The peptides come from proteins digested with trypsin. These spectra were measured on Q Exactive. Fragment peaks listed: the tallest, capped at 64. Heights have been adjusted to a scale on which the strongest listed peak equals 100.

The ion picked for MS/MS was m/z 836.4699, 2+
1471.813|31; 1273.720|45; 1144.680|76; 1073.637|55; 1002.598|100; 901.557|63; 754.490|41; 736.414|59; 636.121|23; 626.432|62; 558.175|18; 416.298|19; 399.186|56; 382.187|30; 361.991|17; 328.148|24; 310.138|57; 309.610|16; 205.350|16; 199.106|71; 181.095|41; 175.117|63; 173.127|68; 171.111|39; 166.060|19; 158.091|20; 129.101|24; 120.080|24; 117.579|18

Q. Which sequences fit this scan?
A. SLPTEAATFQPILKR
Confidence: almost certain, 99%

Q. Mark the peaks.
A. imm. F = 120.080; y1-NH3 = 158.091; internal-PT-CO = 171.111; a2 = 173.127; y1 = 175.117; internal-PT-H2O = 181.095; internal-PT = 199.106; internal-PTE-H2O = 310.138; internal-PTE = 328.148; internal-PTEA = 399.186; y3 = 416.298; y5 = 626.432; y13++ = 736.414; y6 = 754.490; y7 = 901.557; y8 = 1002.598; y9 = 1073.637; y10 = 1144.680; y11 = 1273.720; y13 = 1471.813

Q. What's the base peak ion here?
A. The peak at m/z 1002.598 is y8: the last 8 residues (TFQPILKR), charge 1+.